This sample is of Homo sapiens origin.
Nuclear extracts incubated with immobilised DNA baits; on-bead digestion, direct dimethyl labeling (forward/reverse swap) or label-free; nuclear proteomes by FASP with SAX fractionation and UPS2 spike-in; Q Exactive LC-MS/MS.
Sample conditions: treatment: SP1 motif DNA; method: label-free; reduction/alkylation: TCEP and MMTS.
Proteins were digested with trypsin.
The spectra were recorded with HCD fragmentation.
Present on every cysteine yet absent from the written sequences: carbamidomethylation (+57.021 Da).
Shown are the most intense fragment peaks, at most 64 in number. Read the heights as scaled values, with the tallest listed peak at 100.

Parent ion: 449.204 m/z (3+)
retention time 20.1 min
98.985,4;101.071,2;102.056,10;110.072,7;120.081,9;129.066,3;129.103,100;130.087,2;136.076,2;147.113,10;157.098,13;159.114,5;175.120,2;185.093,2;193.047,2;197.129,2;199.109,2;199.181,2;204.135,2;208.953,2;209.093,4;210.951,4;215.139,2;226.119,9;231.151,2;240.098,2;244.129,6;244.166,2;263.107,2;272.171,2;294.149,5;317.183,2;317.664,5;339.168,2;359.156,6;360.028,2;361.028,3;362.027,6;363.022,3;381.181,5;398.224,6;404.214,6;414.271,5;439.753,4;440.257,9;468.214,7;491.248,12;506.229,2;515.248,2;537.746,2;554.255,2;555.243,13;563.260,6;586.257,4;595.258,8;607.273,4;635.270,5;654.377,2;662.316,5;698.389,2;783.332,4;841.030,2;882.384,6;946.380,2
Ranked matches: {"GVDKDFESSSM[Oxidation]K": 0.99}
Modified residues: oxidation on M11
Molecular formula: C55H88N14O23S
Calculated monoisotopic mass: 1344.5867 Da
Cleavages seen: 10 of 11
Neutral mass: 1344.590 Da
Stretches of unproven order: G1-V2
Peak labels:
102.056 E immonium
120.081 F immonium
129.103 a(2)
130.087 y(1)-NH3
147.113 y(1)
157.098 b(2)
244.129 a(3)
294.149 y(2)
317.183 y(3)-CH4SO
359.156 internal-DKD
381.181 y(3)
404.214 y(4)-CH4SO
468.214 y(4)
491.248 y(5)-CH4SO
506.229 internal-DKDF
515.248 b(5)
537.746 y(9)²⁺
555.243 y(5)
563.260 y(10)-CH4SO²⁺
586.257 y(10)-H2O²⁺
595.258 y(10)²⁺
662.316 b(6)
882.384 y(8)-CH4SO
946.380 y(8)